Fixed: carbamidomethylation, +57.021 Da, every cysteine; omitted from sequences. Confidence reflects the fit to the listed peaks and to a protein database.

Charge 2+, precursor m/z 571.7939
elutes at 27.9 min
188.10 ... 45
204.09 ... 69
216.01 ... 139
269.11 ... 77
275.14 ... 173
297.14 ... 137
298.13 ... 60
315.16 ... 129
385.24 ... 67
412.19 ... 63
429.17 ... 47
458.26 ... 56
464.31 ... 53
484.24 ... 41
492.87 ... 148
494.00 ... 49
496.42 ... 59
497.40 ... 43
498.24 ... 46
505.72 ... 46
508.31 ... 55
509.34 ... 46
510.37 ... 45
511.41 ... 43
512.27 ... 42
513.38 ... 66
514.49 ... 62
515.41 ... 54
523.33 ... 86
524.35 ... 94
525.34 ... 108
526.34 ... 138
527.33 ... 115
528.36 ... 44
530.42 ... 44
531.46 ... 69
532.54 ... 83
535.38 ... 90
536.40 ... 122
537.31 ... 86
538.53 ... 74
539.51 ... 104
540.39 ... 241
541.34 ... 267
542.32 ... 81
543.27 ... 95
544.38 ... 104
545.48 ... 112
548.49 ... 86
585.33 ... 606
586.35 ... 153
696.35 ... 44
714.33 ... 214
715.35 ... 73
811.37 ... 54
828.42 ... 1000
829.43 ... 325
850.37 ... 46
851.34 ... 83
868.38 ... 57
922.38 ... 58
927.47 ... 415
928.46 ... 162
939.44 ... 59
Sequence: NTVNEPNVAGK (confidence 99%)
Mods: none | Formula: C47H79N15O18 | Precursor mass error: +0.4 ppm | Explained intensity: 56% | Bond coverage: 6 of 10 | From protein: Glucose-regulated protein 78 (TCDM_07868, V5B942) | Taxon: Trypanosoma cruzi
Peaks accounted for:
188.10 ... 45 = a2+
204.09 ... 69 = y2+
216.01 ... 139 = b2+
269.11 ... 77 = ?
275.14 ... 173 = y3+
297.14 ... 137 = b3-H2O+
298.13 ... 60 = ?
315.16 ... 129 = b3+
385.24 ... 67 = ?
412.19 ... 63 = b4-NH3+
429.17 ... 47 = b4+
458.26 ... 56 = ?
464.31 ... 53 = y9++
484.24 ... 41 = ?
492.87 ... 148 = ?
494.00 ... 49 = ?
496.42 ... 59 = ?
497.40 ... 43 = ?
498.24 ... 46 = ?
505.72 ... 46 = ?
508.31 ... 55 = ?
509.34 ... 46 = ?
510.37 ... 45 = ?
511.41 ... 43 = ?
512.27 ... 42 = ?
513.38 ... 66 = ?
514.49 ... 62 = ?
515.41 ... 54 = ?
523.33 ... 86 = ?
524.35 ... 94 = ?
525.34 ... 108 = ?
526.34 ... 138 = ?
527.33 ... 115 = ?
528.36 ... 44 = ?
530.42 ... 44 = ?
531.46 ... 69 = ?
532.54 ... 83 = ?
535.38 ... 90 = ?
536.40 ... 122 = ?
537.31 ... 86 = ?
538.53 ... 74 = ?
539.51 ... 104 = ?
540.39 ... 241 = ?
541.34 ... 267 = ?
542.32 ... 81 = ?
543.27 ... 95 = ?
544.38 ... 104 = ?
545.48 ... 112 = ?
548.49 ... 86 = ?
585.33 ... 606 = y6+
586.35 ... 153 = y6+ M+1
696.35 ... 44 = y7-H2O+
714.33 ... 214 = y7+
715.35 ... 73 = y7+ M+1
811.37 ... 54 = y8-NH3+
828.42 ... 1000 = y8+
829.43 ... 325 = y8+ M+1
850.37 ... 46 = b8-H2O+
851.34 ... 83 = b8-NH3+
868.38 ... 57 = b8+
922.38 ... 58 = b9-NH3+
927.47 ... 415 = y9+
928.46 ... 162 = y9+ M+1
939.44 ... 59 = b9+

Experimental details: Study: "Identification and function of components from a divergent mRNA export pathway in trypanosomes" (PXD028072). Sample: Trypanosoma cruzi Dm28c. Experimental condition: strain: Dm28c; treatment: pull-down bait TcSub2. Proteolysis was carried out with trypsin. Data were collected on LTQ Orbitrap XL ETD. Fragment m/z values are accurate only to about 0.5.